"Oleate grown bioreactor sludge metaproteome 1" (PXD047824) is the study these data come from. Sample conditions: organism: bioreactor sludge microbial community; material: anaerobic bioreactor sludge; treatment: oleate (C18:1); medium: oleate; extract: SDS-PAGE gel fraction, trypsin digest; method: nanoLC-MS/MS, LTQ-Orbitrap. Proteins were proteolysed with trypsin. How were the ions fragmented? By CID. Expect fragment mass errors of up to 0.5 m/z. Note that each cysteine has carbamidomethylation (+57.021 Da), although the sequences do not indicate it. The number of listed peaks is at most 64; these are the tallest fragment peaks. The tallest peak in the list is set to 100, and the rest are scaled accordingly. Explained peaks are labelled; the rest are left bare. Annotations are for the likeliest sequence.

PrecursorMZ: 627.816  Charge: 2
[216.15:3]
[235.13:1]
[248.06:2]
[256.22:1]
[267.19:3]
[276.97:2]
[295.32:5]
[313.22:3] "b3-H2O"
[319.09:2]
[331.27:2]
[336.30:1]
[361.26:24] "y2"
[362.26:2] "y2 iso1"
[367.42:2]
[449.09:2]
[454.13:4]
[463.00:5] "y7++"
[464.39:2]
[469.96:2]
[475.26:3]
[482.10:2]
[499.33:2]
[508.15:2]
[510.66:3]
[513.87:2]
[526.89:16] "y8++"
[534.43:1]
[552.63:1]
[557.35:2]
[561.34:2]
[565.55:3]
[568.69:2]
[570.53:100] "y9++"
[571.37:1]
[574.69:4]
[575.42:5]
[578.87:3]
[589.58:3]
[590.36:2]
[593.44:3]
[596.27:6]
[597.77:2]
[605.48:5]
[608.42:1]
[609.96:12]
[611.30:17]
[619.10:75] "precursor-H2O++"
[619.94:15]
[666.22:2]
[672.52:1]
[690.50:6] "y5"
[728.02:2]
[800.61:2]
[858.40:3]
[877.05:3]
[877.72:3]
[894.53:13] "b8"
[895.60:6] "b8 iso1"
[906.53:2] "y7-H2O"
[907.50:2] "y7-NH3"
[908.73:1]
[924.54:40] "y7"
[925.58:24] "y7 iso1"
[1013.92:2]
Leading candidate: DSKPHTVEWR, high
Mods: none; Bond coverage: 5 of 9; Order not fixed by the main ion series: P4-H5, T6-E8, W9-R10